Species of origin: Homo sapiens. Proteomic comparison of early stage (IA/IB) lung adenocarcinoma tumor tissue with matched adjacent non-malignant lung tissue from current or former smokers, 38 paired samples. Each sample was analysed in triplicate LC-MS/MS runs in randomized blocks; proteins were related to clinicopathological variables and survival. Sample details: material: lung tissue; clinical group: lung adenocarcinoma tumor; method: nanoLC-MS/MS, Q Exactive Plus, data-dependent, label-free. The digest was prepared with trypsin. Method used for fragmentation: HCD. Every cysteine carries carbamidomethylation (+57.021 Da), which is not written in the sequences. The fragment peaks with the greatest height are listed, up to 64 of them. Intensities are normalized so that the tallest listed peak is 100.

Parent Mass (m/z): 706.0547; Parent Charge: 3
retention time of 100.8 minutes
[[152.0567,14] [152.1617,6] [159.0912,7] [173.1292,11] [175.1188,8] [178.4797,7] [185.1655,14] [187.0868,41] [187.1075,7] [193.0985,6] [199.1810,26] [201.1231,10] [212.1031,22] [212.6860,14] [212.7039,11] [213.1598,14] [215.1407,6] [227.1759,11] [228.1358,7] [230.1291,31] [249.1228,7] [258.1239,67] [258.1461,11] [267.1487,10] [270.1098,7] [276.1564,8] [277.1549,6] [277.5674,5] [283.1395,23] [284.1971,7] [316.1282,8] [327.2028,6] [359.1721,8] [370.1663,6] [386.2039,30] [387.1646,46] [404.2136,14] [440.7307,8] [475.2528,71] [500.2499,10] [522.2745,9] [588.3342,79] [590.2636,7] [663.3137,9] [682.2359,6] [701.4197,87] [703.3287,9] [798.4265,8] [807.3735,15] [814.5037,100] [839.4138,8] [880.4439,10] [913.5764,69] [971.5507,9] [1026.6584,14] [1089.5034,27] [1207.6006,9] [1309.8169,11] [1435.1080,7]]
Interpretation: AWELYGSPNALVLLIAQEK isolated at M+1 (confidence 0.90)
Elemental formula: C99H155N23O28 | Calculated mass: 2114.1412 Da | Matched intensity: 74% | Backbone bonds with an ion: 13 of 18 | Protein: Glutathione synthetase (GSS, P48637) | Neutral mass: 2115.142 Da (M+1 peak)
Fragment ions: [(276.1564, "y2"), (404.2136, "y3"), (475.2528, "y4"), (588.3342, "y5"), (701.4197, "y6"), (814.5037, "y7"), (913.5764, "y8"), (1026.6584, "y9"), (258.1239, "b2"), (387.1646, "b3"), (500.2499, "b4"), (663.3137, "b5"), (807.3735, "b7"), (1089.5034, "b10"), (258.1461, "y2-18"), (386.2039, "y3-18"), (230.1291, "a2"), (359.1721, "a3"), (185.1655, "LV-28 internal"), (199.1810, "LL-28 internal"), (212.1031, "PN internal"), (213.1598, "LV internal"), (227.1759, "LL internal"), (277.1549, "LY internal"), (283.1395, "PNA internal"), (284.1971, "ALV internal"), (316.1282, "WE internal"), (159.0912, "imm(W)")]